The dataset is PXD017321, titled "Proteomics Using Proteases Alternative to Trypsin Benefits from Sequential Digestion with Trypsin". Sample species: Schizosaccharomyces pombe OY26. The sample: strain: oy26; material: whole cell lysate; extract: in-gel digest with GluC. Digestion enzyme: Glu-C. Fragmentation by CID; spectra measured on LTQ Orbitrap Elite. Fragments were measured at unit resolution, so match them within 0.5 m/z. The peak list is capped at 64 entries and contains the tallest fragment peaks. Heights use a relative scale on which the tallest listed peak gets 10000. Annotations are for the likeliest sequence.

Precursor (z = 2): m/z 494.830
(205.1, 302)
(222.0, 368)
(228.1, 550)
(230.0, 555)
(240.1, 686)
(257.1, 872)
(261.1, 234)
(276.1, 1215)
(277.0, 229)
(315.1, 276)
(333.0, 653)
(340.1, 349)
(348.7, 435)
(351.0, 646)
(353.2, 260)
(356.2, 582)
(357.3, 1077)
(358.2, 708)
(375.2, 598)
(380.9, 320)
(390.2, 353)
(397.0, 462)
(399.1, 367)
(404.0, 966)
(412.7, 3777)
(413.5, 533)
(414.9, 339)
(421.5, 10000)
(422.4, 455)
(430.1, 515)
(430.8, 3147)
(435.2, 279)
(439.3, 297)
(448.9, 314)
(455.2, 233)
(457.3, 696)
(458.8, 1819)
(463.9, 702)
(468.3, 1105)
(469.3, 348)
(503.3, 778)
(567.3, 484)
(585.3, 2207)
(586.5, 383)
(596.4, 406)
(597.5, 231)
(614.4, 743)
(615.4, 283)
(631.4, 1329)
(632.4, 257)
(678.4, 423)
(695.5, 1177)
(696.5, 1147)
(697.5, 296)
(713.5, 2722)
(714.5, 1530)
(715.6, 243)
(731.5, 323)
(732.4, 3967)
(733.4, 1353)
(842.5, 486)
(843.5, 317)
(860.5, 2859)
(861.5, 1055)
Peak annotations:
| m/z | ion |
|---|---|
| 240.1 | b2-NH3+ |
| 257.1 | b2+ |
| 276.1 | y2+ |
| 340.1 | b3-H2O+ |
| 357.3 | b6++ or y3-H2O+ |
| 375.2 | y3+ |
| 421.5 | b7++ |
| 430.8 | y7++ |
| 468.3 | b4-H2O+ |
| 503.3 | y4+ |
| 596.4 | b5-H2O+ |
| 614.4 | b5+ |
| 615.4 | b5+ isotope |
| 631.4 | y5+ |
| 632.4 | y5+ isotope |
| 695.5 | b6-H2O+ |
| 713.5 | b6+ |
| 714.5 | b6+ isotope |
| 732.4 | y6+ |
| 733.4 | y6+ isotope |
| 842.5 | y7-H2O+ |
| 860.5 | y7+ |
| 861.5 | y7+ isotope |
Interpretation: KKTKKVKE
Estimated probability: 99%
Runners-up: nothing close
PTMs: none | Formula: C44H85N13O12 | Calculated mass: 987.6441 Da | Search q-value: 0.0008 | Observed mass: 987.645 Da